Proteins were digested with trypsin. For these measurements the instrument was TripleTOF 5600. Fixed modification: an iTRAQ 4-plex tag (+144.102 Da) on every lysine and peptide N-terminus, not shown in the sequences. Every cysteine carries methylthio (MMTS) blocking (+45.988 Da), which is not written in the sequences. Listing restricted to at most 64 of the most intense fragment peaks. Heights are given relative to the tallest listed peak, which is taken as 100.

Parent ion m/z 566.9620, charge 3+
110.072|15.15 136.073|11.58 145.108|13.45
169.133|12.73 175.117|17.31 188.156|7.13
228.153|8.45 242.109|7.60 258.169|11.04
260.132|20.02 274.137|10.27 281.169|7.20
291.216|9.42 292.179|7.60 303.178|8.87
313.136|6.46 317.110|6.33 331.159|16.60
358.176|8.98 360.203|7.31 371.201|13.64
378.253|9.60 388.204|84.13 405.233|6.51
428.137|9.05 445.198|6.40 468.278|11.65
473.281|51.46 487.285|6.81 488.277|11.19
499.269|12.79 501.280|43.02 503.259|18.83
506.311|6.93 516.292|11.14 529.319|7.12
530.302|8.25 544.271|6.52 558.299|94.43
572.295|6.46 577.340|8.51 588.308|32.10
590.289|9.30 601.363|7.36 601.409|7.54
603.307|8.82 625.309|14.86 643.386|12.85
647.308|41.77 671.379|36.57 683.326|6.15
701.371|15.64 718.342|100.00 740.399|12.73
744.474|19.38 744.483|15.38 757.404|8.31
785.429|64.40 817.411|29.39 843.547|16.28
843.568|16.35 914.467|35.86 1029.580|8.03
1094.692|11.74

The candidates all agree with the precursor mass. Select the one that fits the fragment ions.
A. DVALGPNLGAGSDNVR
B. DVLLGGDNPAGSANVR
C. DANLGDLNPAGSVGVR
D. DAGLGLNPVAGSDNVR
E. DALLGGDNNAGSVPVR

D, namely DAGLGLNPVAGSDNVR. Matched b and y fragment ions: 6 for A, 2 for B, 3 for C, 12 for D and 3 for E.

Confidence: 99%
Fragment matches:
- 718.342: y7
- 558.299: b5
- 785.429: b7
- 473.281: a4
- 501.280: b4
- 647.308: y6
- 671.379: b6
- 914.467: y9
- 817.411: y8
- 260.132: b1
- 503.259: y4
- 175.117: y1
- 371.201: y3-NH3
- 145.108: intact tag
- 643.386: a6
- 590.289: y5
- 303.178: a2
- 530.302: a5
- 360.203: a3
- 317.110: SDN internal